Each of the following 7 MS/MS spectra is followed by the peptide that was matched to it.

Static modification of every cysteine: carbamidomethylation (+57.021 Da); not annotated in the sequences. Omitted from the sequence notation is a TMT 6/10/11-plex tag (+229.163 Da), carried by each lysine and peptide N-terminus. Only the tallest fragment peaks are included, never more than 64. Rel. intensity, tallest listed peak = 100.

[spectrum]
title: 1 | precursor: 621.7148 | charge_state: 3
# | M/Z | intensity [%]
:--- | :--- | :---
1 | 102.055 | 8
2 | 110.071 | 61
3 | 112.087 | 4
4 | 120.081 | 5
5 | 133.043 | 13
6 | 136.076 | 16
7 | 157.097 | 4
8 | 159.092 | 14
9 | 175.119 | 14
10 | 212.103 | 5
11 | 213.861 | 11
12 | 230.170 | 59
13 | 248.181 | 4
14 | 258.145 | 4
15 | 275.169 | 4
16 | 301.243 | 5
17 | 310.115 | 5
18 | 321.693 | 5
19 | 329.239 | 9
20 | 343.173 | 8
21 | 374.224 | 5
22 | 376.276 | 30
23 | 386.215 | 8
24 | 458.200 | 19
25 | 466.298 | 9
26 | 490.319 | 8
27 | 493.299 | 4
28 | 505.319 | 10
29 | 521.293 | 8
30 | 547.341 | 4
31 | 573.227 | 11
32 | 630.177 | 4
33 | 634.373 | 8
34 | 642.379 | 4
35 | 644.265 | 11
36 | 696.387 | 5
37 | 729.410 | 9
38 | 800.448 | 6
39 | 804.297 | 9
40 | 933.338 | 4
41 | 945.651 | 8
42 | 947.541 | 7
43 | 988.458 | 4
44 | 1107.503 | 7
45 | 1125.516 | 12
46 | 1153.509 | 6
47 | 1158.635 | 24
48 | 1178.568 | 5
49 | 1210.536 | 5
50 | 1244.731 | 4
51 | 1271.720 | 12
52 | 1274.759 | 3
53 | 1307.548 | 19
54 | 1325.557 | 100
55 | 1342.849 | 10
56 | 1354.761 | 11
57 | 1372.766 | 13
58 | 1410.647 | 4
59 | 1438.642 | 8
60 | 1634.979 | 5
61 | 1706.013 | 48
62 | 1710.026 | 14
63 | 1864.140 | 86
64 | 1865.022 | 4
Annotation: 376.28 y1 +K; 490.32 y2 +N; 1342.85 y8; 374.22 b2 +GS; 521.29 b3 +F; 1274.76 b8; 493.30 a3; 102.06 imm. E; 120.08 imm. F; 230.17 cleaved tag
Interpretation: GSFPVAEKVNK [0.90]
Precursor neutral mass: 1862.123 Da

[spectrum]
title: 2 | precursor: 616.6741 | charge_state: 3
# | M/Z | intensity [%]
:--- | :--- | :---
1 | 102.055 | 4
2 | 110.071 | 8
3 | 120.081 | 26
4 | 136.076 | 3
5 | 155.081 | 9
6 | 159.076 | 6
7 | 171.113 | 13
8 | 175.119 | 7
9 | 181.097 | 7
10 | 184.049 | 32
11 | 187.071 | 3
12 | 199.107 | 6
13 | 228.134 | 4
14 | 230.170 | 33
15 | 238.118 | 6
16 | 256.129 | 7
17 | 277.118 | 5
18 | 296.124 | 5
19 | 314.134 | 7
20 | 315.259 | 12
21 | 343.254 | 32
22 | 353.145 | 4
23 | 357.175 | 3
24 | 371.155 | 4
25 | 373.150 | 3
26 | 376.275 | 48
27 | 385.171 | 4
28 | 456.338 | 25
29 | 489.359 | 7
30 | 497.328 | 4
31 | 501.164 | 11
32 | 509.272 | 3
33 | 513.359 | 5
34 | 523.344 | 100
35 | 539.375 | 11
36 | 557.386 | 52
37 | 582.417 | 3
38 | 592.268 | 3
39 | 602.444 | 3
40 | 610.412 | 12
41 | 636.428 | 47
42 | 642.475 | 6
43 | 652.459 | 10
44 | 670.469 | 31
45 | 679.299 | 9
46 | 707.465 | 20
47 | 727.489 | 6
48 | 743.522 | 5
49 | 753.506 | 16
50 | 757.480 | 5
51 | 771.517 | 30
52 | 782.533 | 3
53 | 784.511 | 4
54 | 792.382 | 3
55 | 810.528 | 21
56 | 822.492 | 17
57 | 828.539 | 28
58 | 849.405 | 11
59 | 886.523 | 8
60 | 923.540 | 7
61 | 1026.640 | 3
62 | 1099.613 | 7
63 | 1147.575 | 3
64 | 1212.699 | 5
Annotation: 175.12 y1 +R; 592.27 y5; 679.30 y6 +S; 792.38 y7 +I; 849.41 y8 +G; 343.25 b1 +I; 497.33 b3 +PG; 610.41 b4 +I; 757.48 b5 +F; 886.52 b6 +E; 315.26 a1; 582.42 a4; 102.06 imm. E; 120.08 imm. F; 230.17 cleaved tag
Interpretation: IPGIFELGISSQSDR [0.99]
Precursor neutral mass: 1847.000 Da

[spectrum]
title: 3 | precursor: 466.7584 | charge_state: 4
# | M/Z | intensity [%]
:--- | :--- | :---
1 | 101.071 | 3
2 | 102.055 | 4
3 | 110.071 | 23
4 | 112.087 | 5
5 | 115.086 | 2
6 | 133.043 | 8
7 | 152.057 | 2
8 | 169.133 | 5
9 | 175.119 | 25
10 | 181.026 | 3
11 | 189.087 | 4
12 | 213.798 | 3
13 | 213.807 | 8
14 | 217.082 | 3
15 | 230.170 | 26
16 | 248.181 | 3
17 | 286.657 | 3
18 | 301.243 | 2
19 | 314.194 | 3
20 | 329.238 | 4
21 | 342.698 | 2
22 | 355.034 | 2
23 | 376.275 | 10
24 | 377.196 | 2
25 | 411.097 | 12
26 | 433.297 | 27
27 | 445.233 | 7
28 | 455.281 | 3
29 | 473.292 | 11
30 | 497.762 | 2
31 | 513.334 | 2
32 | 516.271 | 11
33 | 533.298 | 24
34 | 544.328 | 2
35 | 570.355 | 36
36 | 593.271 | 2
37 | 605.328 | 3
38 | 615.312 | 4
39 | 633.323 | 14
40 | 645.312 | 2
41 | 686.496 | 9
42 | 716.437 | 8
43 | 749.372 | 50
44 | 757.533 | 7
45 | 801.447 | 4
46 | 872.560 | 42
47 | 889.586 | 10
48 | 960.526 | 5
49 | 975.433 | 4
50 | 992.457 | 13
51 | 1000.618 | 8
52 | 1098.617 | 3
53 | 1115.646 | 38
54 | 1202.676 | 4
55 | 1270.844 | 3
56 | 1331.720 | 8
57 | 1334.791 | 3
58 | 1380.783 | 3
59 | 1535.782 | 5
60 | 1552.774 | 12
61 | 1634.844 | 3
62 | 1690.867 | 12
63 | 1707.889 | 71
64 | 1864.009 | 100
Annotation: 175.12 y1 +R; 533.30 y4 +AMR; 749.37 y6 +SE; 992.46 y8 +QD; 1535.78 y11 +KAD; 329.24 b1 +V; 686.50 b2 +K; 757.53 b3 +A; 872.56 b4 +D; 1000.62 b5 +Q; 1115.65 b6 +D; 1202.68 b7 +S; 1331.72 b8 +E; 314.19 y2-NH3; 445.23 y3-NH3; 516.27 y4-NH3; 645.31 y5-NH3; 975.43 y8-NH3; 1098.62 b6-NH3; 301.24 a1; 1864.01 p; 544.33 int. KAD; 101.07 imm. Q; 102.06 imm. E; 112.09 imm. R-NH3; 230.17 cleaved tag
Interpretation: VKADQDSEAMRR [0.99]
Precursor neutral mass: 1863.004 Da

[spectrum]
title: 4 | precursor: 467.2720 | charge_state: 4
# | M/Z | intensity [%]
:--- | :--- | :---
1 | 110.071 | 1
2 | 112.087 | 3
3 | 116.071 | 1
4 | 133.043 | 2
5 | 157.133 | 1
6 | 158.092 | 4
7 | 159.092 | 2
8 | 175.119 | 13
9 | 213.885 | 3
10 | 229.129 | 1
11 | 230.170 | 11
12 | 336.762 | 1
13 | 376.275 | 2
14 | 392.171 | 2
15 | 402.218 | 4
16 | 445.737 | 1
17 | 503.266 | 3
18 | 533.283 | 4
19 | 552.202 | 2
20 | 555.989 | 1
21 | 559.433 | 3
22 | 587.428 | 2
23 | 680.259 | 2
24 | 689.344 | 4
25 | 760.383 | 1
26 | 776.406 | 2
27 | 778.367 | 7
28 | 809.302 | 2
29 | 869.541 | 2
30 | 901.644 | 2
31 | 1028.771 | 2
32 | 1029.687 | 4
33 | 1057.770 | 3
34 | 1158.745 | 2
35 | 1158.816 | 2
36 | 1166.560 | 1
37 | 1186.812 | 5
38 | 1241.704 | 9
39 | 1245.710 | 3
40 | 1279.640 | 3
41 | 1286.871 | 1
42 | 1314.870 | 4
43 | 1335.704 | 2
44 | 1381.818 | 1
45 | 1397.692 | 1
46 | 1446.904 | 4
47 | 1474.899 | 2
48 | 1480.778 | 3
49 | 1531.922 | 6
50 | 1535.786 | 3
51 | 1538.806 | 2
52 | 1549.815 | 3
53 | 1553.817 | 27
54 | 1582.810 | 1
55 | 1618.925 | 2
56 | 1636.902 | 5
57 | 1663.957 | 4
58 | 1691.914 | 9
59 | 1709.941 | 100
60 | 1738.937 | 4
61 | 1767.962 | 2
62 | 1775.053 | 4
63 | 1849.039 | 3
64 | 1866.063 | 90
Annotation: 175.12 y1 +R; 392.17 y3 +GC; 552.20 y4 +C; 680.26 y5 +Q; 809.30 y6 +E; 1166.56 y7 +K; 1279.64 y8 +L; 587.43 b1 +K; 1057.77 b3 +LK; 1186.81 b4 +E; 1314.87 b5 +Q; 1474.90 b6 +C; 1531.92 b7 +G; 158.09 y1-NH3; 559.43 a1; 1158.82 a4; 1286.87 a5; 1446.90 a6; 1866.06 p; 112.09 imm. R-NH3; 133.04 imm. C(cam); 230.17 cleaved tag
Interpretation: KLKEQCGCR [0.90]
Precursor neutral mass: 1865.059 Da

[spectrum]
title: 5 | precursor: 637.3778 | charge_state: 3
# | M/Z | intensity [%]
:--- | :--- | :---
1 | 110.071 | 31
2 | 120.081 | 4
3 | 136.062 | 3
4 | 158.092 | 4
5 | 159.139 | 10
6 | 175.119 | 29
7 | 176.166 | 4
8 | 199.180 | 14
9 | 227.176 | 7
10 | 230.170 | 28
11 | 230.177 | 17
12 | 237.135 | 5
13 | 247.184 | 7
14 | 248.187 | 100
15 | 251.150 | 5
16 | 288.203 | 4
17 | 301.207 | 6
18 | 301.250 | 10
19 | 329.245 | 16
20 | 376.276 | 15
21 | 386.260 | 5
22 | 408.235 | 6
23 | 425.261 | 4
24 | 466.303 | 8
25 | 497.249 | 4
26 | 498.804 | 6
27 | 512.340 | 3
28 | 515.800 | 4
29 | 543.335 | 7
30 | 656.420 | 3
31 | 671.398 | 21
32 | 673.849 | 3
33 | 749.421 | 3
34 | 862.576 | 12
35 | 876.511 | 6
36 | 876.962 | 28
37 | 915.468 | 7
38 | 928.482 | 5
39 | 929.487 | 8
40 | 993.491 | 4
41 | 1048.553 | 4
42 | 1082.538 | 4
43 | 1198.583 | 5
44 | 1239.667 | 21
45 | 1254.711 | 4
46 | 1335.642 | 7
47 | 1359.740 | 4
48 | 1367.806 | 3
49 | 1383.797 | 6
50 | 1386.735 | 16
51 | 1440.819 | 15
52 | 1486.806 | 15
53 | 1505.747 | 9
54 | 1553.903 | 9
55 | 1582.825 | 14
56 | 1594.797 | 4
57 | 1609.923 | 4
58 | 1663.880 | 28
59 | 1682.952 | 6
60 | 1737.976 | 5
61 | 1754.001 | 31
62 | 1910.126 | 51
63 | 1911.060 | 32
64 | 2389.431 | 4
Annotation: 376.28 y1 +K; 862.58 y3 +KE; 1254.71 y6 +YND; 1367.81 y7 +L; 1609.92 y9 +IE; 301.21 b1 +A; 543.34 b3 +IE; 656.42 b4 +L; 1048.55 b7 +YND; 1910.13 p; 230.17 cleaved tag
Interpretation: AIELYNDKEK [0.90]
Precursor neutral mass: 1909.112 Da

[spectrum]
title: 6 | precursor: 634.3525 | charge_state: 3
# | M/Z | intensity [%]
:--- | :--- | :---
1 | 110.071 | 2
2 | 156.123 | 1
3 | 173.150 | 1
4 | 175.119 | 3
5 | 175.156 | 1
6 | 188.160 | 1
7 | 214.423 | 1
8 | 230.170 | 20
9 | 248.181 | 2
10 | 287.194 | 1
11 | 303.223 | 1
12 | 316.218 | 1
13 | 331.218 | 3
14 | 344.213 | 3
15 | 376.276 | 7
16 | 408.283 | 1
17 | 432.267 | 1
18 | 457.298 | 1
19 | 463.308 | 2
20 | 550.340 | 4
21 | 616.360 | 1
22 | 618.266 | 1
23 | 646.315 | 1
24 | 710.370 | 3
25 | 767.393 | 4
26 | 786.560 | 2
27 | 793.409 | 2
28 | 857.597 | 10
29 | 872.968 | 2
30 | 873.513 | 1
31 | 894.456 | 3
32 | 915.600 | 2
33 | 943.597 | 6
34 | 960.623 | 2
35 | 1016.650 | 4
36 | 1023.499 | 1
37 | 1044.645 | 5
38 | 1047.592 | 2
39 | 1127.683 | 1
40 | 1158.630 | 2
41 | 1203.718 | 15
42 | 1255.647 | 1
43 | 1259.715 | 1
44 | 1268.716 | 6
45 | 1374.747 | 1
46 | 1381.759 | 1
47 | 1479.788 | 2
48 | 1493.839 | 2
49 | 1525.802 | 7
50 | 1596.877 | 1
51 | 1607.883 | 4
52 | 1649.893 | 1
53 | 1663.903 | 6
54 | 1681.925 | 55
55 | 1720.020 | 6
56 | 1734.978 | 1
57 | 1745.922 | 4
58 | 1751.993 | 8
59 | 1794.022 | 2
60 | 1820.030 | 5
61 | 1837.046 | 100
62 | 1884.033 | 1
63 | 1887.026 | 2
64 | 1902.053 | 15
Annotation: 376.28 y1 +K; 463.31 y2 +S; 550.34 y3 +S; 710.37 y4 +C; 344.21 b1 +N; 457.30 b2 +L; 943.60 b4 +KE; 1044.65 b5 +T; 793.41 y5-CH4SO; 894.46 y6-CH4SO; 1023.50 y7-CH4SO; 1493.84 y9-CH4SO; 1127.68 b6-CH4SO; 1374.75 b8-CH4SO; 316.22 a1; 786.56 a3; 915.60 a4; 1016.65 a5; 230.17 cleaved tag
Interpretation: NLKETM(+15.99)CSSK [0.90]
Precursor neutral mass: 1900.036 Da

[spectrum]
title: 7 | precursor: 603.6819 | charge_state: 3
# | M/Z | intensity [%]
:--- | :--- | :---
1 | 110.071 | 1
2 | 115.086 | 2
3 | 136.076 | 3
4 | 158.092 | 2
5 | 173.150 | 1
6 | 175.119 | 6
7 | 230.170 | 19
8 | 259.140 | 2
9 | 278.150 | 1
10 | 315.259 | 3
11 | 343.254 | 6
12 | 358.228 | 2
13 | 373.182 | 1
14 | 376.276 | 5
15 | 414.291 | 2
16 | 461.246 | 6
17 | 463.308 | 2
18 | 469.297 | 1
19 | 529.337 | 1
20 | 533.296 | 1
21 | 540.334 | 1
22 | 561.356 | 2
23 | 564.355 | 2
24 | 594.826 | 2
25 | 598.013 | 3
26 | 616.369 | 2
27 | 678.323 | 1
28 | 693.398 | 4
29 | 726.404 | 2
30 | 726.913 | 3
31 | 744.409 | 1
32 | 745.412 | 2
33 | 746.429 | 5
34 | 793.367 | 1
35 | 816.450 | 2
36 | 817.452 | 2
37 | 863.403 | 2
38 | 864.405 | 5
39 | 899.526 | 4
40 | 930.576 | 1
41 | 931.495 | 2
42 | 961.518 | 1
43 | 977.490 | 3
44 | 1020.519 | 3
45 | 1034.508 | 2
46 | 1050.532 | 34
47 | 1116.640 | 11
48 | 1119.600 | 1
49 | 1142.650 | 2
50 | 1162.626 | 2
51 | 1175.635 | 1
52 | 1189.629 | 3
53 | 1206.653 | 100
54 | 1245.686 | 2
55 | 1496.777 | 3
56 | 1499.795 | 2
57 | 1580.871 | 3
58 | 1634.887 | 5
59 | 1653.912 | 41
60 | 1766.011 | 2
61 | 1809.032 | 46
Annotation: 376.28 y1 +K; 463.31 y2 +S; 564.36 y3 +T; 693.40 y4 +E; 726.40 y10++; 358.23 b1 +Q; 930.58 b5; 1116.64 b7 +AD; 1245.69 b8 +E; 1809.03 p; 230.17 cleaved tag; 726.91 y10++ M+1
Interpretation: QGKGTADETSK [0.90]
Precursor neutral mass: 1808.024 Da

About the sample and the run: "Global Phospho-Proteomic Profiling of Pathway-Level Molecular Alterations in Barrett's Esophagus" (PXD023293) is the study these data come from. In terms of species, the sample is from Homo sapiens. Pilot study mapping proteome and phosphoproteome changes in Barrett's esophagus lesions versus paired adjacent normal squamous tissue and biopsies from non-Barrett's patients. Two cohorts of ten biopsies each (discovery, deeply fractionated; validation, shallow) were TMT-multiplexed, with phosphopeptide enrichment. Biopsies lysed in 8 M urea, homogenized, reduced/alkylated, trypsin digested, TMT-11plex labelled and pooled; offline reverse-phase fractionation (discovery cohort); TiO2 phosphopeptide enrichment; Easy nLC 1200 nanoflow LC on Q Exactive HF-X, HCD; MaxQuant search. Proteolytic enzyme: trypsin. Mass spectrometer used: Q Exactive HF-X. Processing: isotope clusters collapsed and converted to charge 1; other peaks left as measured.